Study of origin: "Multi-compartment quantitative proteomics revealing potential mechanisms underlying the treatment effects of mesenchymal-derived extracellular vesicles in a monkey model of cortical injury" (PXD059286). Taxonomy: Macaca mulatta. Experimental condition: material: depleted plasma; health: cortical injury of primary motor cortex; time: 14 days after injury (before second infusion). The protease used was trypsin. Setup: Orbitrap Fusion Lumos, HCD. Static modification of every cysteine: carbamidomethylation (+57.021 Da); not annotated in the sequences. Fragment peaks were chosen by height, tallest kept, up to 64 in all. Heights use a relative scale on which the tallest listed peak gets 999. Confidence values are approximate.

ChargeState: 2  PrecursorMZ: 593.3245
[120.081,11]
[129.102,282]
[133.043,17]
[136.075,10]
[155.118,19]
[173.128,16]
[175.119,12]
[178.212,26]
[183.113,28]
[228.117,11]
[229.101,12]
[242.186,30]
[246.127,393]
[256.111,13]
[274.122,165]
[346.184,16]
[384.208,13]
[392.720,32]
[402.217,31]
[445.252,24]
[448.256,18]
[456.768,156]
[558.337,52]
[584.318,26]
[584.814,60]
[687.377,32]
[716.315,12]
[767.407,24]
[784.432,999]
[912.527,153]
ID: CLKPELVNGR
How sure: weak, 50%
Alternatives: CLKPEIVNGR [weak, 50%]
Marked peaks for the leading candidate: 784.432 -> y7, 246.127 -> a2, 274.122 -> b2, 456.768 -> y8++, 912.527 -> y8, 584.814 -> precursor-NH3++, 558.337 -> y5, 392.720 -> y7++, 687.377 -> y6, 402.217 -> b3, 242.186 -> int. LK, 584.318 -> precursor-H2O++, 445.252 -> y4, 767.407 -> y7-NH3, 448.256 -> y8-NH3++, 133.043 -> a1, 346.184 -> y3, 384.208 -> b3-H2O, 256.111 -> b2-H2O, 175.119 -> y1